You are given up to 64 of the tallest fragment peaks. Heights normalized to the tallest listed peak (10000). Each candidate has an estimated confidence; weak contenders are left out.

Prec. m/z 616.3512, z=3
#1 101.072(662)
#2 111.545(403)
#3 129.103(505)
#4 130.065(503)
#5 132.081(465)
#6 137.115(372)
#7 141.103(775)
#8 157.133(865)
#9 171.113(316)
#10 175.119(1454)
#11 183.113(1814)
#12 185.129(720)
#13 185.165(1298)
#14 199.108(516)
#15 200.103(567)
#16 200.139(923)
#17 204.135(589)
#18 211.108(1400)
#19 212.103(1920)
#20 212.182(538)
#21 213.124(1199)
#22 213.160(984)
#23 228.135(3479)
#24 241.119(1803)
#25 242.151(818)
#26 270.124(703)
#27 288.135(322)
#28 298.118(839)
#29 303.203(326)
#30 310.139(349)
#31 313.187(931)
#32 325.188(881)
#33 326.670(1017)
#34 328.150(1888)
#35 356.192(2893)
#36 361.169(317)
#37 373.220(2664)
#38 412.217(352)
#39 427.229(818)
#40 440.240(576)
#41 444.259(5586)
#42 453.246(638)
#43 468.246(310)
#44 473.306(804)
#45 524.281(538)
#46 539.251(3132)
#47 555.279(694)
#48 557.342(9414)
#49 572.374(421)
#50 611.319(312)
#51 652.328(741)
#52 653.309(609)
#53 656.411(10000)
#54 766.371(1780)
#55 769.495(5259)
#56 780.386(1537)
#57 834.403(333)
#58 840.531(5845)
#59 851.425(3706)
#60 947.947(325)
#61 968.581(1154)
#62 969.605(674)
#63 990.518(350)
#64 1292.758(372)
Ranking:
  INPE(me)SPNIQAIVIAPTR, 90%
Modifications: methylation on E4
Chemical formula: C82H139N23O25
Error: +0.3 ppm
Intensity explained: 78%
Cleavages seen: 13 of 16
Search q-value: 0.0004
Residues the ladder does not order: I1-N2, I8-Q9, P15-T16
Assigned peaks:
- 175.119: y1
- 373.220: y3
- 444.259: y4
- 557.342: y5
- 656.411: y6
- 769.495: y7
- 840.531: y8
- 228.135: b2
- 325.188: b3
- 468.246: b4
- 555.279: b5
- 652.328: b6
- 766.371: b7
- 356.192: y3-NH3
- 427.229: y4-NH3
- 211.108: b2-NH3
- 200.139: a2
- 157.133: AI-CO internal
- 171.113: PT-CO internal
- 185.129: AI internal
- 185.165: IV-CO internal
- 199.108: PT internal
- 200.103: QA internal
- 212.103: NP internal
- 213.124: PE(me)-CO internal
- 213.160: IV internal
- 241.119: PE(me) internal
- 242.151: IQ internal
- 310.139: PE(me)S-H2O internal
- 313.187: IQA internal
- 328.150: PE(me)S internal
- 412.217: SPNI internal
- 453.246: PNIQ internal
- 524.281: PNIQA internal
- 539.251: PE(me)SPN internal
- 101.072: imm(Q)

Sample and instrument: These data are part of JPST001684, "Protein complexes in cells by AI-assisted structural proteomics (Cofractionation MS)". The sample is from Bacillus subtilis subsp. subtilis str. 168. Experimental condition: strain: 168. The proteins had been digested by trypsin. Recorded on Q Exactive.